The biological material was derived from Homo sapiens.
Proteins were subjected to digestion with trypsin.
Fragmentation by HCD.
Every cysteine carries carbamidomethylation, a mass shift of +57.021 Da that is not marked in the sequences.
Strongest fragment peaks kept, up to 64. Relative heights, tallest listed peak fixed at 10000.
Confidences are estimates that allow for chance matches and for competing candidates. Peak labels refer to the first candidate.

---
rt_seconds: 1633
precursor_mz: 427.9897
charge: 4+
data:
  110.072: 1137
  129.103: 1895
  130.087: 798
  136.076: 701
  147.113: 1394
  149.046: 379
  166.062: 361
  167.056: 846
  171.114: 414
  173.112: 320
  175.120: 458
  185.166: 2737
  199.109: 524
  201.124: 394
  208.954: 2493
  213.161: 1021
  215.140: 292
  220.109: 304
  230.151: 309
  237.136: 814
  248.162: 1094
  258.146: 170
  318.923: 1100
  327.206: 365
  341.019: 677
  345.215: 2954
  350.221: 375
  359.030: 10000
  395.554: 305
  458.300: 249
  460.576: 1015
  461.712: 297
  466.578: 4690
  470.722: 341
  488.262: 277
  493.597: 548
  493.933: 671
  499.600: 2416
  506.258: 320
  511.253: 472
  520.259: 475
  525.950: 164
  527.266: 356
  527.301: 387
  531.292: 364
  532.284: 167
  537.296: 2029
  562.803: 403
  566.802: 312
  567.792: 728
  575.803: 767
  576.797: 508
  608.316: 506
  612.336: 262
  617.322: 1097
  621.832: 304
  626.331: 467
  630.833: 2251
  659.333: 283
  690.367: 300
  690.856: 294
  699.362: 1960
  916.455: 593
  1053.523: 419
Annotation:
- 466.578: y11+++
- 185.166: a2
- 499.600: y12+++
- 630.833: y10++
- 537.296: y13+++
- 699.362: y11++
- 110.072: imm. H
- 213.161: b2
- 175.120: y1
- 350.221: LVH internal
- 621.832: y10-H2O++
- 690.856: y11-NH3++
Potential peptides:
#1 VLVHSQERELTQ[Deamidated]LR [0.45]
#2 VLVHSQ[Deamidated]ERELTQLR [0.40]
These differ only in where the modification sits.